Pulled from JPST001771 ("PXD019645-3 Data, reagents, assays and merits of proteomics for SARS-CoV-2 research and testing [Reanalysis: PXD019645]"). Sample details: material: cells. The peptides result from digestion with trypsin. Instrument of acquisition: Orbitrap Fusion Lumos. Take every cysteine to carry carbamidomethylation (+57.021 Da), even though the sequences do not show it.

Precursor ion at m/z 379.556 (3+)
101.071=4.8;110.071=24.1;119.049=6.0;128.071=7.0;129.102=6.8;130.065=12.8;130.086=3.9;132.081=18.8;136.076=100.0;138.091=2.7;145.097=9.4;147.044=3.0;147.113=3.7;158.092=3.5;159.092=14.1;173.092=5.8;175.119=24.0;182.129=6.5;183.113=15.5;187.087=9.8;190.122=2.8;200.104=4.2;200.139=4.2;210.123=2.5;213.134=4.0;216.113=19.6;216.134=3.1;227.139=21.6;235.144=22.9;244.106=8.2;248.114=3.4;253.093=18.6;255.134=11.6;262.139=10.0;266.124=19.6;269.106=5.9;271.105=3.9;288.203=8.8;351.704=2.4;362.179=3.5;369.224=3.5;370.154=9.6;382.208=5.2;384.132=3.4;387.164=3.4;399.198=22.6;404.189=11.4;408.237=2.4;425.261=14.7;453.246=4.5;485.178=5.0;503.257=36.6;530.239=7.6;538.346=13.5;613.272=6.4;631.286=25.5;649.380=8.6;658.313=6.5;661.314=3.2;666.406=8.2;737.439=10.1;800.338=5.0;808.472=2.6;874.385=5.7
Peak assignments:
| m/z | ion |
|---|---|
| 175.119 | y1 +R |
| 288.203 | y2 +L |
| 425.261 | y3 +H |
| 213.134 | y3²⁺ |
| 538.346 | y4 +L |
| 666.406 | y5 +Q |
| 737.439 | y6 +A |
| 369.224 | y6²⁺ |
| 808.472 | y7 +A |
| 158.092 | y1-NH3 |
| 408.237 | y3-NH3 |
| 649.380 | y5-NH3 |
| 210.123 | b2-H2O |
| 382.208 | b4-H2O |
| 453.246 | b5-H2O |
| 101.071 | a1 |
| 200.139 | a2 |
| 110.071 | immonium H |
Peptide: QVTAAQLHLR
Confidence in the match: near certain
Calculated monoisotopic mass: 1135.6462 Da | Cleavages seen: 7 of 9 | Neutral mass: 1135.646 Da